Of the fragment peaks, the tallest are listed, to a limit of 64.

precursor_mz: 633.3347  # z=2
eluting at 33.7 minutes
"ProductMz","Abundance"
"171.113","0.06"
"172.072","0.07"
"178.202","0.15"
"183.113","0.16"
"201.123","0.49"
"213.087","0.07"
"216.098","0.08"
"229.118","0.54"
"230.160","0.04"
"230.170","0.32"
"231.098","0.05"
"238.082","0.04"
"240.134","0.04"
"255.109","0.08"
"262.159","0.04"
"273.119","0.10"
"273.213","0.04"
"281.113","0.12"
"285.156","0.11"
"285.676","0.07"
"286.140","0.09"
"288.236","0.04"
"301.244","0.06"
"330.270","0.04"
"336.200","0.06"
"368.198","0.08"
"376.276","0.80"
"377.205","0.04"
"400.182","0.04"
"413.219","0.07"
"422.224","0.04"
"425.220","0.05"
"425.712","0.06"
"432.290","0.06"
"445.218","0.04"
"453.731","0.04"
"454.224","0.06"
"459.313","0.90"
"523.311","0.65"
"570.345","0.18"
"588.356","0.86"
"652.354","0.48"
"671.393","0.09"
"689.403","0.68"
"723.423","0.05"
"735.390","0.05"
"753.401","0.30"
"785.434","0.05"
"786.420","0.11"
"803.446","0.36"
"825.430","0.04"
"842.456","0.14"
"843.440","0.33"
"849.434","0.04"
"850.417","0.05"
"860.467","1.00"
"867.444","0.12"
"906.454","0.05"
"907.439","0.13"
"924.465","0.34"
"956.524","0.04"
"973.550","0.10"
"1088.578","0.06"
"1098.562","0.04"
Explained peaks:
376.276 y1
523.311 y2
652.354 y3
753.401 y4
377.205 y4++
867.444 y5
924.465 y6
229.118 b2
459.313 y2-CH4SO
588.356 y3-CH4SO
689.403 y4-CH4SO
735.390 y4-H2O
368.198 y4-H2O++
803.446 y5-CH4SO
849.434 y5-H2O
850.417 y5-NH3
425.220 y5-H2O++
425.712 y5-NH3++
860.467 y6-CH4SO
906.454 y6-H2O
907.439 y6-NH3
453.731 y6-H2O++
454.224 y6-NH3++
973.550 y7-CH4SO
1088.578 y8-CH4SO
201.123 a2
255.109 internal GNT-H2O
273.119 internal GNT
285.156 internal IGN
286.140 internal DIG
400.182 internal DIGN
230.170 intact tag
Best match: LDIGNTEM(ox)K(tmt)
Match probability: 0.99
Lower-ranked matches: none close
Modified residues: oxidation on M8 and a TMT 6/10/11-plex tag on K9
Theoretical neutral mass: 1264.6536 Da
Protein match: B-cell receptor-associated protein 31 (Bcap31, Q61335)
Organism: Mus musculus
Order taken from the database: L1-D2

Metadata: The analysed material came from Mus musculus. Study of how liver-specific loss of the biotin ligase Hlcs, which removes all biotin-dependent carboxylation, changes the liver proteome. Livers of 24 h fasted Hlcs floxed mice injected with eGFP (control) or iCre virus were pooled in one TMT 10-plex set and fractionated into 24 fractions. Recorded for this sample: run type: fraction series; material: liver; genotype: Hlcs floxed; time: 24 h fasted; tmt mix: eGFP-injected control and iCre-injected Hlcs liver knockout; fraction: 10. The enzyme used for digestion was trypsin. Fragmentation was carried out by HCD, with Orbitrap Fusion Lumos as the instrument.